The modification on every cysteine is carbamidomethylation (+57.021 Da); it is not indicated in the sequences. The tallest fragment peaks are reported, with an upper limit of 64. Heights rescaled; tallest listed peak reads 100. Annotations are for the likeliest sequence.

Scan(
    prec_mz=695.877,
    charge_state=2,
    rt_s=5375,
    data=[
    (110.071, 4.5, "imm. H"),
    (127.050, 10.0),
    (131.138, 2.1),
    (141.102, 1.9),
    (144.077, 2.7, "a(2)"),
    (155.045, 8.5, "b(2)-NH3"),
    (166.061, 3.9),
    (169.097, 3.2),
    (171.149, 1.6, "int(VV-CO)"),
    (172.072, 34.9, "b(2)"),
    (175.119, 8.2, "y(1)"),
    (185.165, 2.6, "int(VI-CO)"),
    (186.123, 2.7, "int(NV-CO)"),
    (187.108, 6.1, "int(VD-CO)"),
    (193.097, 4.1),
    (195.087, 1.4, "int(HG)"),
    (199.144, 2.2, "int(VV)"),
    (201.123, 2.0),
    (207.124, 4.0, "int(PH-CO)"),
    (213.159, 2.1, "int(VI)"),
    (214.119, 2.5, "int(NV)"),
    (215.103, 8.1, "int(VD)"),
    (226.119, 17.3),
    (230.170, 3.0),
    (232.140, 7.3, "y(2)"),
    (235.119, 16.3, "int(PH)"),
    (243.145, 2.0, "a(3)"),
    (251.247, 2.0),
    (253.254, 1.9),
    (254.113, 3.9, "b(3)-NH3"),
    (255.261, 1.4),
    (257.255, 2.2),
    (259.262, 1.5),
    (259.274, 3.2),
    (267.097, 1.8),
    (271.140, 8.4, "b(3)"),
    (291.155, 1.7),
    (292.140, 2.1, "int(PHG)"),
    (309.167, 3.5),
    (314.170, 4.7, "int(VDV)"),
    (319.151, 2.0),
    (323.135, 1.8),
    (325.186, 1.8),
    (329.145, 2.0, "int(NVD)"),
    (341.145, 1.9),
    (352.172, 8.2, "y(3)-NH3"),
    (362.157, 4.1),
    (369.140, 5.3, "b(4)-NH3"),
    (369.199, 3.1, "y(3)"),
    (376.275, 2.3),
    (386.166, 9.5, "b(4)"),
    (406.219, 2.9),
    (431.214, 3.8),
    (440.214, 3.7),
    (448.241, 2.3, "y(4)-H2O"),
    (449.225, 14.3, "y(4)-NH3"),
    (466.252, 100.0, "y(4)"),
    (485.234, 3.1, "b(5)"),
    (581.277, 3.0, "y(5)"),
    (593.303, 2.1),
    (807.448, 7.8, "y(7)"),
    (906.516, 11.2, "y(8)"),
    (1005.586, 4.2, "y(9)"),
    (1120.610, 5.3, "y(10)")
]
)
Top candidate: GNVDVVILDPHGR (confidence 0.99)
Modified residues: none
Molecular formula: C60H99N19O19
Theoretical neutral mass: 1389.7365 Da
Matched intensity: 77%
Bonds covered: 10 of 12
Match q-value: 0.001
Source protein: Calponin-homology (CH) domain-containing protein (MGAL_10B092334B, A0A8B6CEG0)

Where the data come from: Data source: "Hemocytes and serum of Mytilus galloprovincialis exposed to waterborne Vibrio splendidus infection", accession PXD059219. Derived from Mytilus galloprovincialis. Sample details: run type: fraction series; material: hemocytes; tmt mix: 5 control and 5 Vibrio splendidus infected pools; fraction: high pH fraction 1. Digest: trypsin. Instrument used: LTQ Orbitrap Elite.